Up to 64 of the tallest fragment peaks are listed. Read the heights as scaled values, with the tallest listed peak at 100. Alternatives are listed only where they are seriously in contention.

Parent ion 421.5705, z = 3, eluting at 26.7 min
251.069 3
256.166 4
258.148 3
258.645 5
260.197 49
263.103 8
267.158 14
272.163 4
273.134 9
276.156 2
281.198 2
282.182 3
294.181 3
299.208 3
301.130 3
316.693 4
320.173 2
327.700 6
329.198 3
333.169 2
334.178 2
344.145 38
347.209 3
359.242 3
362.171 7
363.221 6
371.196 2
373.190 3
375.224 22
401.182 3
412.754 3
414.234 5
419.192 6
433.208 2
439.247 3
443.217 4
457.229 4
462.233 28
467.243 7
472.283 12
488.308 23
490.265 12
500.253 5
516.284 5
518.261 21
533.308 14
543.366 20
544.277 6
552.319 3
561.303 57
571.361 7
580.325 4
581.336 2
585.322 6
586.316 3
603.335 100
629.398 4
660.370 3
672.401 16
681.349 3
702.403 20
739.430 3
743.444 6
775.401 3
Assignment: AKFDVVDLDLK [99%]
Mods: none
Elemental formula: C58H95N13O18
Precursor mass error: -1.7 ppm
Backbone bonds with an ion: 7 of 10
Protein: Large ribosomal subunit protein uL4 (rplD, Q1D774)
Residues: 2-12
Measured neutral mass: 1261.690 Da
Peaks accounted for:
260.197,y2
375.224,y3
488.308,y4
603.335,y5
702.403,y6
347.209,b3
462.233,b4
561.303,b5
660.370,b6
775.401,b7
585.322,y5-18
329.198,b3-18
544.277,b5-17
533.308,a5
263.103,int(FD)
344.145,int(DLD)
362.171,int(FDV)
443.217,int(VDLD)
457.229,int(DLDL)
490.265,int(KFDV)

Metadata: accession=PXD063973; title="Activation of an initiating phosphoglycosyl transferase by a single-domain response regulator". This sample is of Myxococcus xanthus DK 1622 origin. Conditions of this sample: strain: DK1622 background; material: cells. Digestion enzyme: trypsin. Mass spectrometer Orbitrap Exploris 480, fragmentation HCD.